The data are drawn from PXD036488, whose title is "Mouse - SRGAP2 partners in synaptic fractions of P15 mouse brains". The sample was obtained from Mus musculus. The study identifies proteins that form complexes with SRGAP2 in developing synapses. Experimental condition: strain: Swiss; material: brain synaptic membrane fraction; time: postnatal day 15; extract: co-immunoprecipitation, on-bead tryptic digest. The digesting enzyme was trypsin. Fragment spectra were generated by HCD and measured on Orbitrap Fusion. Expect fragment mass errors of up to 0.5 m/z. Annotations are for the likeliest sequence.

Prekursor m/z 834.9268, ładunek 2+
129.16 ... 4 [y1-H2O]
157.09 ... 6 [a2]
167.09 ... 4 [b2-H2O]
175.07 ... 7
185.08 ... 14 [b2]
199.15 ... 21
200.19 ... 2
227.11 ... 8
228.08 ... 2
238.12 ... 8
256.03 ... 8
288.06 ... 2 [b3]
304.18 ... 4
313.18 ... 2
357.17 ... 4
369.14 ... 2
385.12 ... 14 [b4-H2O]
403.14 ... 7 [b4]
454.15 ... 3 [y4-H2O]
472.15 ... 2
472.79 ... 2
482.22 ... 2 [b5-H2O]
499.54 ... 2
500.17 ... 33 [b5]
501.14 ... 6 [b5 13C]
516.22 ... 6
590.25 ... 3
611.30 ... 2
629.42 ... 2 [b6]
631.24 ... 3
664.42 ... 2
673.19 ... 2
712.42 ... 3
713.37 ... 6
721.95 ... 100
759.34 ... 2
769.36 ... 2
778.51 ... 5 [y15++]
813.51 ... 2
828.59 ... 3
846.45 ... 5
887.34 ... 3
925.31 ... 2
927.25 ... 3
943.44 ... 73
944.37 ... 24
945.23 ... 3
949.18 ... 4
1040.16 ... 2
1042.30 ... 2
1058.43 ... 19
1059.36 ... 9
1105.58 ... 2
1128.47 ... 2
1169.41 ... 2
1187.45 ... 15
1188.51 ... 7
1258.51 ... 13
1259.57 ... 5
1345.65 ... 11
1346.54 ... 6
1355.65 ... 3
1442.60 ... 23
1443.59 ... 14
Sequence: IACDPEAVEIVGIPDK
Match confidence: 90%
Calculated mass: 1667.8440 Da
Precursor mass error: -3.0 ppm
Explained intensity: 18%
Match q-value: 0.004
Residues the ladder does not order: A7-K16